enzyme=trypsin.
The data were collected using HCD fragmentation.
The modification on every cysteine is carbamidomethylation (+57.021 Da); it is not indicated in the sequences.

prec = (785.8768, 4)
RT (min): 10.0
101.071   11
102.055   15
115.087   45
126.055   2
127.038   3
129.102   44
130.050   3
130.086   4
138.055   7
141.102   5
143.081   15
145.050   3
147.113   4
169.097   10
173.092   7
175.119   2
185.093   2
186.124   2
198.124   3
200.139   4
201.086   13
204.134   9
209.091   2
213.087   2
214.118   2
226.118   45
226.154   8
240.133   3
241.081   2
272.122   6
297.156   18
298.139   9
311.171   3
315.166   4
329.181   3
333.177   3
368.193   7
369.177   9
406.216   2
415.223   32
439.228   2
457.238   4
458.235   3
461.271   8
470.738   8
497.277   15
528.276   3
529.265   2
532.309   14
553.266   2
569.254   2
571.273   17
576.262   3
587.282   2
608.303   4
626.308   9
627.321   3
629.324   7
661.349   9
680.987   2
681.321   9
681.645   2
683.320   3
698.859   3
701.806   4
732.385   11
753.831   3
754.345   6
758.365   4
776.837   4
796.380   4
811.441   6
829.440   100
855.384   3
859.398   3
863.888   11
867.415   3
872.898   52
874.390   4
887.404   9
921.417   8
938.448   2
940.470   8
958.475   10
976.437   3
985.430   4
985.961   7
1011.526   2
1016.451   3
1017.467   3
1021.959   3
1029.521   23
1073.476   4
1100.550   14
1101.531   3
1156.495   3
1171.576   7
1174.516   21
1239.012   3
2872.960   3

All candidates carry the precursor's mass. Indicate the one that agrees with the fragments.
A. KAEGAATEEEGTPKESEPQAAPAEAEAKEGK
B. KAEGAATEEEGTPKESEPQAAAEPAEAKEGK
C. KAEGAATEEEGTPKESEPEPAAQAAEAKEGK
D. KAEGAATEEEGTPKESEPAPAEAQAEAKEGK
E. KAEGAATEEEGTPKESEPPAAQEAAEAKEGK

Chosen: B (KAEGAATEEEGTPKESEPQAAAEPAEAKEGK). Count of matched b and y ions: 25 for A, 28 for B, 23 for C, 22 for D and 21 for E.

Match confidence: 99%
Assignments:
imm. Q	101.071
imm. E	102.055
internal AA-CO	115.087
y1-H2O	129.102
y1-NH3	130.086
internal PA-CO	141.102
internal AA	143.081
y1	147.113
internal PA	169.097
internal AT	173.092
b4-NH3++	185.093
y2-H2O	186.124
internal PQ-CO	198.124
b2	200.139
internal AE	201.086
y2	204.134
internal AAA	214.118
internal PQ	226.118
internal PK	226.154
internal AAE	272.122
internal PQA	297.156
internal AEP	298.139
b3-H2O	311.171
b7++	315.166
b3	329.181
y3	333.177
b4-H2O	368.193
b4-NH3	369.177
y8-H2O++	406.216
y8++	415.223
b5-H2O	439.228
b5	457.238
y4	461.271
y9-H2O++	470.738
b6	528.276
y5	532.309
internal PKESE	571.273
internal PAEAKE	626.308
b7	629.324
y6	661.349
b20+++	680.987
y14++	698.859
y7	732.385
b8	758.365
y8-H2O	811.441
y8	829.440
b17-H2O++	863.888
b17++	872.898
b9	887.404
b18++	921.417
y9-H2O	940.470
y9	958.475
b19-H2O++	976.437
b10	1016.451
y10	1029.521
b11	1073.476
y11	1100.550
b12-H2O	1156.495
y12	1171.576
b12	1174.516